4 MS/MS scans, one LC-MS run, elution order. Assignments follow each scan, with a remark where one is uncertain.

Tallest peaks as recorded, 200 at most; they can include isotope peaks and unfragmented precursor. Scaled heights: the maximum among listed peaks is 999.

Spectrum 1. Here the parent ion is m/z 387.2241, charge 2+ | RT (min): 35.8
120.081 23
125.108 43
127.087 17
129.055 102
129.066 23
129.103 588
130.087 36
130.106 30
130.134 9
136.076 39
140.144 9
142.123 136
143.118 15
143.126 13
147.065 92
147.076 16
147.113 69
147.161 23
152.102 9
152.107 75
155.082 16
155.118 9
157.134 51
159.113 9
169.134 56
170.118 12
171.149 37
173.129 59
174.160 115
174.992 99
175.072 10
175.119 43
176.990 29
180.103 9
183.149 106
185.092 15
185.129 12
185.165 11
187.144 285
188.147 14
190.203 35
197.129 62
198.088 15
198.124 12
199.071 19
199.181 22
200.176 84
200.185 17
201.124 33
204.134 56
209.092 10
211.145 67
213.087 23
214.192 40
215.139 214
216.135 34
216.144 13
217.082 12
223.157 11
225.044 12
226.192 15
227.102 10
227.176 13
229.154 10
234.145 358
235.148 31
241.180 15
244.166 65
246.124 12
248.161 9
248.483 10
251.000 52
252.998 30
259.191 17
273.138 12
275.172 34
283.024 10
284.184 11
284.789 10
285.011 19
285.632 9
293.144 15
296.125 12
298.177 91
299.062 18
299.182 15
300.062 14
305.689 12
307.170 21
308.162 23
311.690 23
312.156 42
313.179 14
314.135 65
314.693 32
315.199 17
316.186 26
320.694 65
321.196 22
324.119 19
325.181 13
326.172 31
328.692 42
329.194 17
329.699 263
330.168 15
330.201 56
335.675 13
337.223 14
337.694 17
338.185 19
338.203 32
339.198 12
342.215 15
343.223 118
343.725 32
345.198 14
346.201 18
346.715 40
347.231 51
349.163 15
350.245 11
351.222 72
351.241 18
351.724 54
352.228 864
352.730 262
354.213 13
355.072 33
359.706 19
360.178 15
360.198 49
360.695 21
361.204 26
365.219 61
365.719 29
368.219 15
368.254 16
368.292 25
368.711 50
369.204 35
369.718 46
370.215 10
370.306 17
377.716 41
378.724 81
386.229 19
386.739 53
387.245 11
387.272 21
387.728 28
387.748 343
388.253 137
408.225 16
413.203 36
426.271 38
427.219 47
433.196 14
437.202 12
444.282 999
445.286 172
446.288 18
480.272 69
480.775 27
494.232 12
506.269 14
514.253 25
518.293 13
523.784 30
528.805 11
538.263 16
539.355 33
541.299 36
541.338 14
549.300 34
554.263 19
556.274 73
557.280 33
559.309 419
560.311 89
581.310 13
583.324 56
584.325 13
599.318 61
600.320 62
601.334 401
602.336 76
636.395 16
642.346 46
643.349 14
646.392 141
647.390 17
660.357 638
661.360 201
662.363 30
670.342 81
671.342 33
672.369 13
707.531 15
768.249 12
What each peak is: y1-H2O (129.103) | y1-NH3 (130.087) | y1-H2O+i (130.106) | y1 (147.113) | a2 (187.144) | a2+i (188.147) | b2-H2O (197.129) | b2 (215.139) | y2-H2O (216.135) | b2+i (216.144) | y2 (234.145) | y2+i (235.148) | TDP-H2O internal (296.125) | PIS internal (298.177) | PIS internal+i (299.182) | b3-H2O (312.156) | TDP internal (314.135) | DPI internal (326.172) | b3 (330.168) | y3 (347.231) | DPIS internal (413.203) | y4-H2O (426.271) | b4 (427.219) | y4 (444.282) | y4+i (445.286) | y4+2i (446.288) | y5-H2O (541.299) | y5 (559.309) | y5+i (560.311) | y6-H2O (642.346) | y6-H2O+i (643.349) | y6 (660.357) | y6+i (661.360) | y6+2i (662.363)
Call: LTDPISK (98%)

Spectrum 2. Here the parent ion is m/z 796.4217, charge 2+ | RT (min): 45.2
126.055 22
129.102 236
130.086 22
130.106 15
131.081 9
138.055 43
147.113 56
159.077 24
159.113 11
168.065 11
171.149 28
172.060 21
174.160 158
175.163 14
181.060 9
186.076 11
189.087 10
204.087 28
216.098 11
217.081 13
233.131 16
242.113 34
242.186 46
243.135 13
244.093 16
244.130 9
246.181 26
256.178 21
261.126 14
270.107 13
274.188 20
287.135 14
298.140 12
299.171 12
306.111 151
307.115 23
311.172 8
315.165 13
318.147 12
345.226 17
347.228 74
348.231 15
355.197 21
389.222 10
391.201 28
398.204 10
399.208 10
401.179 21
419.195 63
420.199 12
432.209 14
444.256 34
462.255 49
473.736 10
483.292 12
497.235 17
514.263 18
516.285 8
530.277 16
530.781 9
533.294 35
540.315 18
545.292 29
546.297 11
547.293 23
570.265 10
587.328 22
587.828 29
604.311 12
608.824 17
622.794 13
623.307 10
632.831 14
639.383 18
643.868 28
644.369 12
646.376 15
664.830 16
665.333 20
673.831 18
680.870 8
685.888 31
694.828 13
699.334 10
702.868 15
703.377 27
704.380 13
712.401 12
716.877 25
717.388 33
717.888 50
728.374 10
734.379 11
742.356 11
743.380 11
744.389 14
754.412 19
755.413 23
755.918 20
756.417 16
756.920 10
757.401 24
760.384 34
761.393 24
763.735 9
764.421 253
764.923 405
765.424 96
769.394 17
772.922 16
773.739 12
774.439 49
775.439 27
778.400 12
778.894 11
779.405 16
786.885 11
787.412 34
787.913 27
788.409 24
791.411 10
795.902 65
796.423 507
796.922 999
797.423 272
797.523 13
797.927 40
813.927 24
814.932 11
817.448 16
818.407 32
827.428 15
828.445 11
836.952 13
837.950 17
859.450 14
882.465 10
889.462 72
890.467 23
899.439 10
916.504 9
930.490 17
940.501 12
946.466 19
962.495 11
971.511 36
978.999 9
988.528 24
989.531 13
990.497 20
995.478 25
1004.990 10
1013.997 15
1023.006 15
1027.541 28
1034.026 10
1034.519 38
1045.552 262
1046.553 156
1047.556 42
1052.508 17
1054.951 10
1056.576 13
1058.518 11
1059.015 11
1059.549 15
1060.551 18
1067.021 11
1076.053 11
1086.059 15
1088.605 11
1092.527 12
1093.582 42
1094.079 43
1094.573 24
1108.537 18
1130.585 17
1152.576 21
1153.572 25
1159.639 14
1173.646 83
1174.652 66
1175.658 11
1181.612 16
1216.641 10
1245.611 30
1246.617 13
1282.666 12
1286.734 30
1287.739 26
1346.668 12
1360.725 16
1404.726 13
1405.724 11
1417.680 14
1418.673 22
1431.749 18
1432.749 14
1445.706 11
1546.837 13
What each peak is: y1-H2O (129.102) | y1-NH3 (130.086) | y1-H2O+i (130.106) | a2 (131.081) | y1 (147.113) | b2 (159.077) | b3-CH4SO (242.113) | y2 (246.181) | b3 (306.111) | b3+i (307.115) | y3 (347.228) | y3+i (348.231) | b4-CH4SO (355.197) | M[+15.9949]LK internal (389.222) | a4 (391.201) | b4 (419.195) | b4+i (420.199) | y4 (462.255) | b9^2 (473.736) | b5-CH4SO (483.292) | b10^2 (530.277) | b10^2+i (530.781) | y5 (533.294) | b6-CH4SO (540.315) | b5 (547.293) | y11^2 (587.328) | y11^2+i (587.828) | b6 (604.311) | b12^2 (623.307) | b7-CH4SO (639.383) | y12^2 (643.868) | y12^2+i (644.369) | y6 (646.376) | b13-H2O^2 (664.830) | b13-H2O^2+i (665.333) | b13^2 (673.831) | b7 (703.377) | b7+i (704.380) | y13^2 (717.388) | y13^2+i (717.888) | y14-NH3^2 (744.389) | b8-CH4SO (754.412) | parent-CH4SO^2 (764.421) | parent-CH4SO^2+i (764.923) | parent-CH4SO^2+2i (765.424) | y7 (774.439) | y7+i (775.439) | parent-H2O^2 (787.412) | parent-H2O^2+i (787.913) | parent-H2O^2+2i (788.409) | parent^2 (796.423) | b8 (818.407) | b9-CH4SO (882.465) | y8 (889.462) | y8+i (890.467) | b9 (946.466) | y9-NH3 (971.511) | y9 (988.528) | y9+i (989.531) | y10-H2O (1027.541) | y10 (1045.552) | y10+i (1046.553) | y10+2i (1047.556) | b10 (1059.549) | b10+i (1060.551) | b11 (1130.585) | y11 (1173.646) | y11+i (1174.652) | y11+2i (1175.658) | b12-CH4SO (1181.612) | b12 (1245.611) | b12+i (1246.617) | b13-CH4SO (1282.666) | y12 (1286.734) | y12+i (1287.739) | b13 (1346.668)
Call: SAM[+15.9949]LKGVDQLADTVK (99%)

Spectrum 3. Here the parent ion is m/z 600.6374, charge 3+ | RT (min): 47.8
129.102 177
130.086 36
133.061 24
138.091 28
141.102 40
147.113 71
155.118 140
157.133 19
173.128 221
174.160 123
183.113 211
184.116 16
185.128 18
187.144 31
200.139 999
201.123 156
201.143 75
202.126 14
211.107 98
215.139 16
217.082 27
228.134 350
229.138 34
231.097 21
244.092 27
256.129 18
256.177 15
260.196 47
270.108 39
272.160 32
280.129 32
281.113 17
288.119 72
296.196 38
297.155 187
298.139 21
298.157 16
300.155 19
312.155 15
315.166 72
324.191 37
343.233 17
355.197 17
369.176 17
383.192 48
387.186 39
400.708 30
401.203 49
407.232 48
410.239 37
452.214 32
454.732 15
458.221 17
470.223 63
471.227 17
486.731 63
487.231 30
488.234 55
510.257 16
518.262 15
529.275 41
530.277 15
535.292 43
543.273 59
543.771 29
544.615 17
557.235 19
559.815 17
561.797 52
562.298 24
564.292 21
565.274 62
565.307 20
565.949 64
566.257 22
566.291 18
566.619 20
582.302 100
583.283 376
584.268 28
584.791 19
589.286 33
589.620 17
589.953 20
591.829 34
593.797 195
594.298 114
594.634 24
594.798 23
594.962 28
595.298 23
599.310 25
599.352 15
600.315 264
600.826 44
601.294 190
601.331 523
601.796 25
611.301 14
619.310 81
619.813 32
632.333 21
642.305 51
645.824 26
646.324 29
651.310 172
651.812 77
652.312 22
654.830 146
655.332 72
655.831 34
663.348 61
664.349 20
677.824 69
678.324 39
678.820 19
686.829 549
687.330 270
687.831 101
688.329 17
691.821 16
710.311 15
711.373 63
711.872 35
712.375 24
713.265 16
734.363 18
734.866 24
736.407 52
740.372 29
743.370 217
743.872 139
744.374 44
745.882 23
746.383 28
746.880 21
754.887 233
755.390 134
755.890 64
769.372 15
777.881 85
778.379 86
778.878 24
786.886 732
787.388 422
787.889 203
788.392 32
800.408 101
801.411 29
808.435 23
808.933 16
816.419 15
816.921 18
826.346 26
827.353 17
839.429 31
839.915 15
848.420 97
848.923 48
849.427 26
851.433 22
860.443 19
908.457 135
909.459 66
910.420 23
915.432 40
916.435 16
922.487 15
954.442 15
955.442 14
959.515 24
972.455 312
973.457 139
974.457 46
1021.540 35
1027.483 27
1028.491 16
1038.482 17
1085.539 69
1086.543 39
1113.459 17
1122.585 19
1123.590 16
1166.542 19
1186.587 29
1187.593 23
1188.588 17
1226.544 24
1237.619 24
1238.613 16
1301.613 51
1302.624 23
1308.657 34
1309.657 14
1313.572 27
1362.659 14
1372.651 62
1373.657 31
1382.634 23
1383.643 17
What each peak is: y1-H2O (129.102) | y1-NH3 (130.086) | y1 (147.113) | IA-CO internal (157.133) | LS-CO internal (173.128) | LS-H2O internal (183.113) | LS-H2O internal+i (184.116) | IA internal (185.128) | TI-CO internal (187.144) | a2 (200.139) | LS internal (201.123) | a2+i (201.143) | LS internal+i (202.126) | b2-NH3 (211.107) | TI internal (215.139) | DT internal (217.082) | b2 (228.134) | b2+i (229.138) | y2 (260.196) | ADT-H2O internal (270.108) | SIA internal (272.160) | ADT internal (288.119) | b3-H2O (297.155) | b3-NH3 (298.139) | b3-H2O+i (298.157) | IAD internal (300.155) | b3 (315.166) | y3-CH4SO (343.233) | SIAD internal (387.186) | y6^2 (400.708) | IADT internal (401.203) | y3 (407.232) | b4-H2O (410.239) | y8-CH4SO^2 (454.732) | y7^2 (458.221) | y8^2 (486.731) | y8^2+i (487.231) | y4-NH3 (518.262) | y4 (535.292) | y9^2 (543.273) | y9^2+i (543.771) | y10-CH4SO^2 (561.797) | y10-CH4SO^2+i (562.298) | y10-H2O^2 (584.791) | y10^2 (593.797) | y10^2+i (594.298) | y10^2+2i (594.798) | y10^2+3i (595.298) | y5-CH4SO (599.352) | y11-CH4SO^2 (619.310) | y11-CH4SO^2+i (619.813) | y11-H2O^2 (642.305) | y5-NH3 (646.324) | y11^2 (651.310) | y11^2+i (651.812) | y11^2+2i (652.312) | y12-CH4SO^2 (654.830) | y12-CH4SO^2+i (655.332) | y12-CH4SO^2+2i (655.831) | y5 (663.348) | y5+i (664.349) | y12-H2O^2 (677.824) | y12-H2O^2+i (678.324) | y12-H2O^2+2i (678.820) | y12^2 (686.829) | y12^2+i (687.330) | y12^2+2i (687.831) | y12^2+3i (688.329) | y13-CH4SO^2 (711.373) | y13-CH4SO^2+i (711.872) | y13-CH4SO^2+2i (712.375) | y13-H2O^2 (734.363) | y13-H2O^2+i (734.866) | y6-CH4SO (736.407) | y13^2 (743.370) | y13^2+i (743.872) | y13^2+2i (744.374) | y14-CH4SO^2 (754.887) | y14-CH4SO^2+i (755.390) | y14-CH4SO^2+2i (755.890) | y14-H2O^2 (777.881) | y14-H2O^2+i (778.379) | y14-H2O^2+2i (778.878) | y14^2 (786.886) | y14^2+i (787.388) | y14^2+2i (787.889) | y14^2+3i (788.392) | y6 (800.408) | y6+i (801.411) | y7-CH4SO (851.433) | y8-CH4SO (908.457) | y8-CH4SO+i (909.459) | y7 (915.432) | y7+i (916.435) | y8-H2O (954.442) | y8-H2O+i (955.442) | y8 (972.455) | y8+i (973.457) | y8+2i (974.457) | y9-CH4SO (1021.540) | y9 (1085.539) | y9+i (1086.543) | y10-CH4SO (1122.585) | y10-CH4SO+i (1123.590) | y10 (1186.587) | y10+i (1187.593) | y10+2i (1188.588) | y11-CH4SO (1237.619) | y11-CH4SO+i (1238.613) | y11 (1301.613) | y11+i (1302.624) | y12-CH4SO (1308.657) | y12-CH4SO+i (1309.657) | y12 (1372.651) | y12+i (1373.657)
Call: NLSIADTIGDHQQM[+15.9949]IK (99%)

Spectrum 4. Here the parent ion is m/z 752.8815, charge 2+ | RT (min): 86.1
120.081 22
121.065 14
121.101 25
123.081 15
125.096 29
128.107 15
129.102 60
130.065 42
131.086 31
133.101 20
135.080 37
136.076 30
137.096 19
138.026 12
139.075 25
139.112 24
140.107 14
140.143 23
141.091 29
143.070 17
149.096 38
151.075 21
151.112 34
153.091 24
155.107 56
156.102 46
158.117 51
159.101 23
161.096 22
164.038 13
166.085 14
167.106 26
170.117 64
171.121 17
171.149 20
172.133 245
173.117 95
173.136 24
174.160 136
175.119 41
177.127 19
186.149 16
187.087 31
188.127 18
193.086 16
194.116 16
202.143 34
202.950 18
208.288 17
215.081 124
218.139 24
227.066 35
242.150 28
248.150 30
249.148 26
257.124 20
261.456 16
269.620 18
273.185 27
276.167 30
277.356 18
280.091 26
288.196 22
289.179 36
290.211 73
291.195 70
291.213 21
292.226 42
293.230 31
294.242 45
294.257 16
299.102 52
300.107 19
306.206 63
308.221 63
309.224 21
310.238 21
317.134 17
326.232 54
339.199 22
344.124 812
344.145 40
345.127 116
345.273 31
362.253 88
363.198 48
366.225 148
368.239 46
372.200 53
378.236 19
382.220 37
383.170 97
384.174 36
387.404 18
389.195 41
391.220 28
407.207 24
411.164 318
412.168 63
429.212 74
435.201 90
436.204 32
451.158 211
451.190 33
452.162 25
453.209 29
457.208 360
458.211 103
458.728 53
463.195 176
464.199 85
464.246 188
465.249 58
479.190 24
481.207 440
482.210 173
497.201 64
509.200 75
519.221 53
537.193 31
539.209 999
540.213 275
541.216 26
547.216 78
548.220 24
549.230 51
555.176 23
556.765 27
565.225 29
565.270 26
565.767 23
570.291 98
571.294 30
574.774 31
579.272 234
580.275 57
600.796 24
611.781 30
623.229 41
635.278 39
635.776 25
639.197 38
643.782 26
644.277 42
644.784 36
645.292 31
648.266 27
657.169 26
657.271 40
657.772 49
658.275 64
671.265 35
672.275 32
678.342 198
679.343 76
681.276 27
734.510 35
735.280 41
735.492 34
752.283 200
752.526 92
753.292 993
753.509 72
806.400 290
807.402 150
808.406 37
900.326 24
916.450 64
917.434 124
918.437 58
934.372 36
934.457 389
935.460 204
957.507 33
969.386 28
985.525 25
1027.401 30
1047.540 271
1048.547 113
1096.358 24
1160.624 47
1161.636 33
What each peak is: no assignments
Call: not identified

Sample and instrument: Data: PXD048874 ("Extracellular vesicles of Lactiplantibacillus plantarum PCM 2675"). The sample: organism: Lactiplantibacillus plantarum; strain: PCM 2675; material: extracellular vesicles; medium: MRS agar. Proteins were subjected to digestion with trypsin. The instrument in this experiment was Q Exactive HF.